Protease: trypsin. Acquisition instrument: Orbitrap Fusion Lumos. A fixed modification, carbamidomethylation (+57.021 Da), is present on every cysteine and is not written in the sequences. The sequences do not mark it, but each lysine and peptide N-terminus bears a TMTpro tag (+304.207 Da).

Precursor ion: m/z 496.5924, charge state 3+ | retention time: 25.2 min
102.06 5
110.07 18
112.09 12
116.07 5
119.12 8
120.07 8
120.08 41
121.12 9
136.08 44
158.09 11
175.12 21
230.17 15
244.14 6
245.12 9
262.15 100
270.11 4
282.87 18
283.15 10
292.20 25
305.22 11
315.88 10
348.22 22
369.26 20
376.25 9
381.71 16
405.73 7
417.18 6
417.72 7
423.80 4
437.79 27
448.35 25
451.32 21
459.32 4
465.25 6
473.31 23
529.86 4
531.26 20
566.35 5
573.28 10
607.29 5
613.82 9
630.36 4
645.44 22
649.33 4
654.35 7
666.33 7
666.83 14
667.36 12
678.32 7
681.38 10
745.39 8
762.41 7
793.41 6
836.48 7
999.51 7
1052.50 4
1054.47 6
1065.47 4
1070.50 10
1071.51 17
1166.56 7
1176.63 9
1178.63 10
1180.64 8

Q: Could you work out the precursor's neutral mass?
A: 1486.755 Da, obtained as 3 × (m/z − 1.00728).

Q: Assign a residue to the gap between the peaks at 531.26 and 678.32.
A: The gap equals 147.06 and corresponds to phenylalanine (F), which has a residue mass of 147.07.

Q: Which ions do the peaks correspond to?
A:
| m/z | ion |
|---|---|
| 175.12 | y(1)+ +R |
| 262.15 | y(2)+ +S |
| 531.26 | y(5)+ +PGD |
| 678.32 | y(6)+ +F |
| 417.72 | y(7)++ +R |
| 376.25 | b(1)+ +A |
| 654.35 | b(3)+ +YD |
| 405.73 | b(4)++ +R |
| 613.82 | b(8)++ |
| 158.09 | y(1)-NH3+ |
| 244.14 | y(2)-H2O+ |
| 245.12 | y(2)-NH3+ |
| 417.18 | y(4)-NH3+ |
| 793.41 | b(4)-NH3+ |
| 270.11 | internal-PGD |
| 112.09 | immonium R-NH3 |
| 120.08 | immonium F |
| 136.08 | immonium Y |
| 305.22 | tag ion |

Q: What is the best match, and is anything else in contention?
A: AYDRFPGDSR (99%)

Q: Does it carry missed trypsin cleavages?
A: Number missed: 1, directly after R4.

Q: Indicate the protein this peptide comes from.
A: Neuroligin-2 (Nlgn2, Q69ZK9), residues 662 to 671.